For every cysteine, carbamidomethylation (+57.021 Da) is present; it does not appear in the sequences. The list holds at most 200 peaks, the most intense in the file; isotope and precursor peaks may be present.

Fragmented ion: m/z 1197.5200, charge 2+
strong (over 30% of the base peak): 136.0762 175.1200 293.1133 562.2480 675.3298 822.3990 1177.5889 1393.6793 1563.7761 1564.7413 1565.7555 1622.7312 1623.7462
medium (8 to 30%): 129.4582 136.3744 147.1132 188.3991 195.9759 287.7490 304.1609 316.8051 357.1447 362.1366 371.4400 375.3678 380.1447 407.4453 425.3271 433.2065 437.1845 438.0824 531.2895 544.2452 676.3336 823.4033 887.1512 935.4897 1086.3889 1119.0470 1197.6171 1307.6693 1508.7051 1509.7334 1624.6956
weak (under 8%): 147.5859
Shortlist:
#1 YESLDYDN[Deamidated]SENQLFLEEER (confident, 98%)
Calculated monoisotopic mass: 2393.0183 Da; Intensity explained: 52%; Backbone bonds with an ion: 12 of 18; Neutral mass: 2393.025 Da
Identified fragments: [(822.3990, "y6+"), (675.3298, "y5+"), (293.1133, "b2+"), (562.2480, "y4+"), (1177.5889, "y9+"), (1393.6793, "y11+"), (136.0762, "imm(Y)"), (175.1200, "y1+"), (304.1609, "y2+"), (380.1447, "b3+"), (935.4897, "y7+"), (433.2065, "y3+"), (823.4033, "y6+ M+1"), (1508.7051, "y12+"), (676.3336, "y5+ M+1"), (544.2452, "y4-H2O+"), (362.1366, "b3-H2O+")]

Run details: This one is from Homo sapiens. Sample details: strain: HEK293T; material: cells; method: Q Exactive, data-dependent MS/MS. The digest was prepared with trypsin. The method of fragmentation was HCD.